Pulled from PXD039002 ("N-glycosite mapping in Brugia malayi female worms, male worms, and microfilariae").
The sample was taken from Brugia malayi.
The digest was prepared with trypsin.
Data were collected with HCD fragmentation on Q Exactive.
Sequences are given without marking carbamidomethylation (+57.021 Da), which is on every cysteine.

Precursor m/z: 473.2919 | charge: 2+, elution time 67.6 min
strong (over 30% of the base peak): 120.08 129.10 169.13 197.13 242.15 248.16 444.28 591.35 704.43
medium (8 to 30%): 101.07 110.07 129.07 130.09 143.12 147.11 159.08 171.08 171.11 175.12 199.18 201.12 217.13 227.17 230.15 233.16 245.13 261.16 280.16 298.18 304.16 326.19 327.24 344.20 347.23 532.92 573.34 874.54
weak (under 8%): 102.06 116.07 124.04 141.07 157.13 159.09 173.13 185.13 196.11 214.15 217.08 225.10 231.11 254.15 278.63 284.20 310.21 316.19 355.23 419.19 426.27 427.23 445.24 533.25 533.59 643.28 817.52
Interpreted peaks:
mz,ion
147.11,y1
248.16,y2
347.23,y3
444.28,y4
591.35,y5
704.43,y6
817.52,y7
874.54,y8
129.07,b2
242.15,b3
355.23,b4
129.10,y1-H2O
130.09,y1-NH3
230.15,y2-H2O
426.27,y4-H2O
573.34,y5-H2O
101.07,a2
214.15,a3
327.24,a4
143.12,GL-CO internal
169.13,PV-CO internal
171.11,GL internal
173.13,VT-CO internal
197.13,PV internal
199.18,LL-CO internal
201.12,VT internal
217.13,FP-CO internal
227.17,LL internal
233.16,LF-CO internal
245.13,FP internal
261.16,LF internal
280.16,PVT-H2O internal
284.20,GLL internal
298.18,PVT internal
344.20,FPV internal
445.24,FPVT internal
120.08,immonium F
Potential peptides: {"AGLLFPVTK": "99%"}
PTMs: none
Chemical formula: C46H76N10O11
Mass error: -0.3 ppm
Explained intensity: 83%
Cleavages seen: 8 of 8
Measured neutral mass: 944.569 Da